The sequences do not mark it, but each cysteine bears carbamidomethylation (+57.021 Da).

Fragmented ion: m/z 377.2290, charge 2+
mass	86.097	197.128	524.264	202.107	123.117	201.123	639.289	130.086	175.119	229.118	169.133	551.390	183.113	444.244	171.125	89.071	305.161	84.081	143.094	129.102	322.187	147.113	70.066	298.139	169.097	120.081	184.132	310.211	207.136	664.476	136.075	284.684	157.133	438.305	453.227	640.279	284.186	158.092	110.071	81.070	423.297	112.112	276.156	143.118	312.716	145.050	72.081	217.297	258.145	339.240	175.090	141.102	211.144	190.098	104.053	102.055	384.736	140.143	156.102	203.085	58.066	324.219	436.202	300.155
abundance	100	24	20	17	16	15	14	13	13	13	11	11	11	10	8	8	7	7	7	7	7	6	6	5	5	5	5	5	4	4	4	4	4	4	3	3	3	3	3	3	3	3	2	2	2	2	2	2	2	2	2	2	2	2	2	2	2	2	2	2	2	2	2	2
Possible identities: {"[Delta:H(2)C(2)]-LGIPAEK": "85%", "something unlisted": "15%"}
PTMs: an acetaldehyde adduct on the N-terminus
Backbone bonds with an ion: 4 of 6
Measured neutral mass: 752.443 Da
Peak identities: imm(P) at 70.066, imm(K-NH3) at 84.081, imm(L/I) at 86.097, imm(E) at 102.055, a1 at 112.112, y1-H2O at 129.102, y1-NH3 at 130.086, y1 at 147.113, a2 at 169.133, b2 at 197.128, y2-H2O at 258.145, y2 at 276.156, internal-PAE at 298.139, b3 at 310.211, y4 at 444.244

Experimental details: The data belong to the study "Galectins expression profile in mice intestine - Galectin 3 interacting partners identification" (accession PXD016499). Species of origin: Mus musculus. The study asks whether glycolipid- and galectin-driven (GL-Lect) endocytosis operates in mouse intestinal enterocytes. Galectins in jejunum enterocyte lysates were enriched with lactose beads and identified by MS. His-tagged galectin-3 bound to jejunum (versus PBS alone) was pulled down with Ni-NTA to identify its binding partners. Jejunum enterocyte lysates (Triton X-100/NP40); lactose-agarose pull-down with on-bead trypsin/LysC digestion, or Gal3-His Ni-NTA pull-down, SDS-PAGE band, in-gel digestion, StageTip desalting; nanoLC-MS/MS on Q Exactive HF-X or Orbitrap Fusion. The sample: strain: C57BL/6; material: jejunum enterocytes. Proteins were proteolysed with trypsin. Fragmentation mode: HCD.